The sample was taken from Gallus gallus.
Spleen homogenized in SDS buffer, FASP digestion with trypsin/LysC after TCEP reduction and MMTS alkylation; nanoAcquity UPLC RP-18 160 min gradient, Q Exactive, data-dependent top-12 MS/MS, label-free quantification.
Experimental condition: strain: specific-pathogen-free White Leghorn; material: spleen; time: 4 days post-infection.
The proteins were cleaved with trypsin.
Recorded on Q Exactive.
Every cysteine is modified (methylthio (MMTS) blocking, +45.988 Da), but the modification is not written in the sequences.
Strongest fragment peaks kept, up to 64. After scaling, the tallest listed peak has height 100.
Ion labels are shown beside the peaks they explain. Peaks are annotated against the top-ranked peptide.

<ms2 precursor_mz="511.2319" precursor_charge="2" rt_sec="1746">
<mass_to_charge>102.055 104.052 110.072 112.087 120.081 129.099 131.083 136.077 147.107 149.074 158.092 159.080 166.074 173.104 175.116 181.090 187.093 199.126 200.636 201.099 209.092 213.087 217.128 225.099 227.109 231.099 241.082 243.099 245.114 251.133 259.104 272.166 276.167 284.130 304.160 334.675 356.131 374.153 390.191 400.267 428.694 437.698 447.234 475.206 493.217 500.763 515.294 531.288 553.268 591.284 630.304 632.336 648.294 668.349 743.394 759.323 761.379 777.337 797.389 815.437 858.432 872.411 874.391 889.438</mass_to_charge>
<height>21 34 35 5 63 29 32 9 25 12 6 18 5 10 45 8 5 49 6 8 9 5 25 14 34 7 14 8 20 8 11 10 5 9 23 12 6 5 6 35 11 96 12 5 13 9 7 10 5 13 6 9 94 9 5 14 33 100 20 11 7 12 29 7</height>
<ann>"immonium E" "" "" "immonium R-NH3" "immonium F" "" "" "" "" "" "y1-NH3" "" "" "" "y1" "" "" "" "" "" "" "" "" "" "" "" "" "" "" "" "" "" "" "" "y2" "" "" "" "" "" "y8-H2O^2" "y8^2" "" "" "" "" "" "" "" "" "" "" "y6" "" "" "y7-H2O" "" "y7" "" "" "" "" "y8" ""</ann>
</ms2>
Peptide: FPEGSAEER
Certainty: 99%
Other possibilities: -
Mass error: -1.9 ppm | Share of listed intensity explained: 41% | Bond coverage: 5 of 8 | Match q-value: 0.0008 | Neutral mass: 1020.449 Da